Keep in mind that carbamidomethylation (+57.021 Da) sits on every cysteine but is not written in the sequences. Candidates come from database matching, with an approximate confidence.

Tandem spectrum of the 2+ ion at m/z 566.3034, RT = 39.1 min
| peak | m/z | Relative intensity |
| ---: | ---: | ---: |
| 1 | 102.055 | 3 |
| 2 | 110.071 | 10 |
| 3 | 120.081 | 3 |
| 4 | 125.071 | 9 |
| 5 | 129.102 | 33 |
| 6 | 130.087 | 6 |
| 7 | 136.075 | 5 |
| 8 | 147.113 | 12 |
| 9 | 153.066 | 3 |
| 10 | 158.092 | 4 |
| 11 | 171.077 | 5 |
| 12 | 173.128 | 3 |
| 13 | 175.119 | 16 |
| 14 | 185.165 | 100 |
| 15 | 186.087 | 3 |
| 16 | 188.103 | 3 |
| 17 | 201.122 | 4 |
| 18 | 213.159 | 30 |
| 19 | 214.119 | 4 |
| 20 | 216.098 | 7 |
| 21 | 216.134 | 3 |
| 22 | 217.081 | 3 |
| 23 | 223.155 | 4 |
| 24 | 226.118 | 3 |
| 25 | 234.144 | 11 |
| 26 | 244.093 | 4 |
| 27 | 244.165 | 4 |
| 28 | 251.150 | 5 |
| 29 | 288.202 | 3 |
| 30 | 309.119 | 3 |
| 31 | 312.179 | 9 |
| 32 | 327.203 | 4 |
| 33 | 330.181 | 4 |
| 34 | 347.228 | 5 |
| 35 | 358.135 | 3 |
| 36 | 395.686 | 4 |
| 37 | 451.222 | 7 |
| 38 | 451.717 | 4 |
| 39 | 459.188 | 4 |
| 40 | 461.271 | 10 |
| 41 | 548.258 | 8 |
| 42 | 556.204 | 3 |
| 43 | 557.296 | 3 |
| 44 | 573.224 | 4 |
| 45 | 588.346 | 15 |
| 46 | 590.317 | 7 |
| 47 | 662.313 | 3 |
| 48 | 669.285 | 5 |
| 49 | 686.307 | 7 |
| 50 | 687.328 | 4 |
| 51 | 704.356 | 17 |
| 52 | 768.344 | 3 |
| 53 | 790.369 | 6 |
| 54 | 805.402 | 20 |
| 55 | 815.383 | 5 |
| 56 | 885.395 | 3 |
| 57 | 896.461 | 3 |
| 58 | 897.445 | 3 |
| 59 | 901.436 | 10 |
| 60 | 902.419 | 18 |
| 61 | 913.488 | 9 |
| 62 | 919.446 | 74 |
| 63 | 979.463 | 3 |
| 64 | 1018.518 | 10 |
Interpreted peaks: 147.113 y1, 234.144 y2, 347.228 y3, 461.271 y4, 590.317 y5, 704.356 y6, 805.402 y7, 919.446 y8, 1018.518 y9, 213.159 b2, 327.203 b3, 129.102 y1-H2O, 130.087 y1-NH3, 216.134 y2-H2O, 687.328 y6-NH3, 901.436 y8-H2O, 902.419 y8-NH3, 451.222 y8-H2O²⁺, 451.717 y8-NH3²⁺, 768.344 b7-NH3, 185.165 a2, 557.296 p-H2O²⁺, 173.128 internal LS-CO, 188.103 internal NT-CO, 201.122 internal LS, 214.119 internal VN, 216.098 internal NT, 244.093 internal NE, 358.135 internal NEN, 102.055 immonium E
Call: LVNTNENLSK
Chance of being right: 0.99
Elemental formula: C47H82N14O18
Share of listed intensity explained: 70%
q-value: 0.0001
Protein: Vesicle transport through interaction with t-SNAREs homolog 1B (Vti1b, O88384)
Residues: 181-190
Organism: Mus musculus

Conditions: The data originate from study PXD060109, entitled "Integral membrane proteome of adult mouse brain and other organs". The sample was sourced from Mus musculus. Recorded for this sample: genotype: wild type; material: skeletal muscle; extract: integral membrane fraction (carbonate-extracted); time: adult. The protease here was trypsin.